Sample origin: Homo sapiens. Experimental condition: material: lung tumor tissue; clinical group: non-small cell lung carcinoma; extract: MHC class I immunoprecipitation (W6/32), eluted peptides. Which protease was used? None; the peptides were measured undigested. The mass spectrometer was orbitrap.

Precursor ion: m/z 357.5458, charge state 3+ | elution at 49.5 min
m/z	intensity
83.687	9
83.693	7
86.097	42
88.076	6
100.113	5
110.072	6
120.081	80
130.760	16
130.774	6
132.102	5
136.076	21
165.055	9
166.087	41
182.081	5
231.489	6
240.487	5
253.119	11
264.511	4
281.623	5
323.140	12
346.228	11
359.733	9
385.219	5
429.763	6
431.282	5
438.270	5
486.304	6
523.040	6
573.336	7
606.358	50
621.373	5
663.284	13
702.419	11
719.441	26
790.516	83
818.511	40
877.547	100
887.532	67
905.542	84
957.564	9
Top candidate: RGHVRIVSF [99%]
Modifications: none; Elemental formula: C48H79N17O11; Theoretical neutral mass: 1069.6145 Da; Intensity explained: 76%; Cleavages seen: 5 of 8; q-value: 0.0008; Taxon: Homo sapiens; Neutral mass: 1069.616 Da; Order not fixed by the main ion series: R1-V4
Fragment ions:
a8 877.547
b8 905.542
a7 790.516
F immonium 120.081
b8-H2O 887.532
b5 606.358
L/I immonium 86.097
y1 166.087
b7 818.511
b6 719.441
b6-NH3 702.419
y2 253.119
H immonium 110.072
y5 621.373